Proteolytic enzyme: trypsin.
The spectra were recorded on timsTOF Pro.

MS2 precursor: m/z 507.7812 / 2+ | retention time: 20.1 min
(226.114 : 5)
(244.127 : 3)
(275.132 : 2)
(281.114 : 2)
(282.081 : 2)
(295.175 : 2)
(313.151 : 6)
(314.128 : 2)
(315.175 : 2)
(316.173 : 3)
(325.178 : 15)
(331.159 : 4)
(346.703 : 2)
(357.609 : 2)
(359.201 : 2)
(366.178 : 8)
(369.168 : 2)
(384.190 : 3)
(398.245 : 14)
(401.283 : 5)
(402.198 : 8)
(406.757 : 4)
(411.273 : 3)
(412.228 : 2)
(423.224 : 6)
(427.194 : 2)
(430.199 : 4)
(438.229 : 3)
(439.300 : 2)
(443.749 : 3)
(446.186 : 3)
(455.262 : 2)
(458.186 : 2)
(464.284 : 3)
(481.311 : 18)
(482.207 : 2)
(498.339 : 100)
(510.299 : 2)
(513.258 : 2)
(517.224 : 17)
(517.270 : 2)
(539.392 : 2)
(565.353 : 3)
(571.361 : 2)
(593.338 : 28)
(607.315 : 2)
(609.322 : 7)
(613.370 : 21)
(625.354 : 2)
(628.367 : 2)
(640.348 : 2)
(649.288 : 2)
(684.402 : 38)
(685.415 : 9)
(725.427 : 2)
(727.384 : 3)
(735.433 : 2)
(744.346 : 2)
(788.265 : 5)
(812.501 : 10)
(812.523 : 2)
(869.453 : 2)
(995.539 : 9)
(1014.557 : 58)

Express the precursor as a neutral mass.
Applying (m/z − 1.00728) × 2 yields 1013.548 Da.

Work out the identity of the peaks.
401.28 is y_3 | 498.34 is y_4 | 613.37 is y_5 | 684.40 is y_6 | 812.50 is y_7 | 406.76 is y_7 2+ | 331.16 is b_3 | 402.20 is b_4 | 517.22 is b_5 | 481.31 is y_4-NH3 | 398.25 is y_7-NH3 2+ | 455.26 is y_8-H2O 2+ | 313.15 is b_3-H2O | 384.19 is b_4-H2O | 1014.56 is precursor | 244.13 is int. DK

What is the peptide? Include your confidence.
SDKADPLIR
Posterior probability: 99%
Alternatives: none

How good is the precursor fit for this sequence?
The theoretical m/z is 507.7826, which gives an error of -2.7 ppm.

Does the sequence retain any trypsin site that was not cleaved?
n = 1; after K3.